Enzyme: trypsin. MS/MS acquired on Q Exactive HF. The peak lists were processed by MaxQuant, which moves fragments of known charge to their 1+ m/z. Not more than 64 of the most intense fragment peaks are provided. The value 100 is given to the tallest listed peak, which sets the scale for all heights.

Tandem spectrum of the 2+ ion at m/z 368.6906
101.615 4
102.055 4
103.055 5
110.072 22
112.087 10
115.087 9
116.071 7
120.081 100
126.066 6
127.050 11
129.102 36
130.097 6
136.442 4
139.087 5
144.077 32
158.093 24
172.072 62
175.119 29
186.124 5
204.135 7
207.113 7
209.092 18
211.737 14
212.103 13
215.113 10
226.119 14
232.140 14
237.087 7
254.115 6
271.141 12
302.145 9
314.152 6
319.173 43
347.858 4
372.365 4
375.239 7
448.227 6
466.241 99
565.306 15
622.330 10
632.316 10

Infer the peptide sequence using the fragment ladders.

Taking the precursor at m/z 368.6906 with its charge of 2+, we get a neutral mass of 735.367 Da.

y ladder from the C-terminus, baseline water + proton = 19.018:
y1 175.119: +156.101 = R
y2 232.140: +57.021 = G
y3 319.173: +87.033 = S
y4 466.241: +147.068 = F
y5 565.306: +99.065 = V
y6 622.330: +57.024 = G
From the end of the y ladder to the whole peptide (MH+): 114.04 = N

The b ladder begins at 1.007 (a proton) and is read from the N-terminus:
b2 172.072: +171.065 = possibly G + N
b3 271.141: +99.069 = V

matched_peptide = NGVFSGR; calculated_mass = 735.366 Da.

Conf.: high
Explained peaks:
m/z 120.081: Imm-F
m/z 466.241: y4
m/z 172.072: b2
m/z 319.173: y3
m/z 144.077: a2
m/z 175.119: y1
m/z 158.093: y1-NH3
m/z 565.306: y5
m/z 232.140: y2
m/z 271.141: b3
m/z 622.330: y6
m/z 215.113: y2-NH3
m/z 112.087: Imm-R-NH3
m/z 302.145: y3-NH3
m/z 254.115: b3-NH3
m/z 448.227: y4-H2O